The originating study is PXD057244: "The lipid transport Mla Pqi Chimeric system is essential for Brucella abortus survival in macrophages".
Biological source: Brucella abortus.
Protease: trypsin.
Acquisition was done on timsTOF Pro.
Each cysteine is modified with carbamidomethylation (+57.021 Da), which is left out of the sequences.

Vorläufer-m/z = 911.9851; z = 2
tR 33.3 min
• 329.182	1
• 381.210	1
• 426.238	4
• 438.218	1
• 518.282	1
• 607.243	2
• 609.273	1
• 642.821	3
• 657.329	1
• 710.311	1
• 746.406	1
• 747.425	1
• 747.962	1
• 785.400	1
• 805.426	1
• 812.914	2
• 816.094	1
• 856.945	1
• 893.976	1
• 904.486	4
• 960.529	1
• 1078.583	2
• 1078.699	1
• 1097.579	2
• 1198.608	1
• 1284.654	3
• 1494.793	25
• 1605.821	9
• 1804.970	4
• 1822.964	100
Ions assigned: [(746.406, "y6"), (1284.654, "y11"), (1494.793, "y13 +PI"), (329.182, "b3 +SLQ"), (426.238, "b4 +P"), (1605.821, "y14-NH3"), (1822.964, "precursor")]
Assignment: SLQPISTHNVEELTVR [fairly confident, 90%]
Mods: none | Elemental formula: C78H131N23O27 | Error: -1.6 ppm | Intensity explained: 79% | Backbone bonds with an ion: 4 of 15 | Protein: Glucose-6-phosphate 1-dehydrogenase (zwf, Q578Q7) | Neutral mass: 1821.956 Da | Order not shown by the fragments: S1-Q3, S6-V10, E11-R16